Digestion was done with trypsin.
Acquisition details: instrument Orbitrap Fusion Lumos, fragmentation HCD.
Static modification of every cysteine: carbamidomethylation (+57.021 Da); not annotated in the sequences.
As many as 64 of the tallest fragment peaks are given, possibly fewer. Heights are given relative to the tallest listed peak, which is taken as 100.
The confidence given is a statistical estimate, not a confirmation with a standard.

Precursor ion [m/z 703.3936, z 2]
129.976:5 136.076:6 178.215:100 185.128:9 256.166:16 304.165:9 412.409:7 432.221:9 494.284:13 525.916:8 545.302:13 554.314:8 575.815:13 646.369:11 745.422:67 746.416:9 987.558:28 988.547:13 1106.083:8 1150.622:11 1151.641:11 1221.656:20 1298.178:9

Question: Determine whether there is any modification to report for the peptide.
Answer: Yes, as follows: a diglycine remnant of ubiquitin on K5.

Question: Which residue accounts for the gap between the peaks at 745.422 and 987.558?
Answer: The peaks are 242.136 apart, matching lysine (K) with a diglycine remnant of ubiquitin with residue mass 242.138.

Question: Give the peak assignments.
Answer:
304.165 → y2 +ER
432.221 → y3 +Q
545.302 → y4 +L
745.422 → y6 +SI
987.558 → y7 +K[+114.0429]
494.284 → y7++
1150.622 → y8 +Y
575.815 → y8++
1221.656 → y9 +A
185.128 → b2 +IA
256.166 → b3 +A
136.076 → immonium Y

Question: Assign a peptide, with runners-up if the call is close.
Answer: IAAYK[+114.0429]SILQER
Conf.: secure, 99%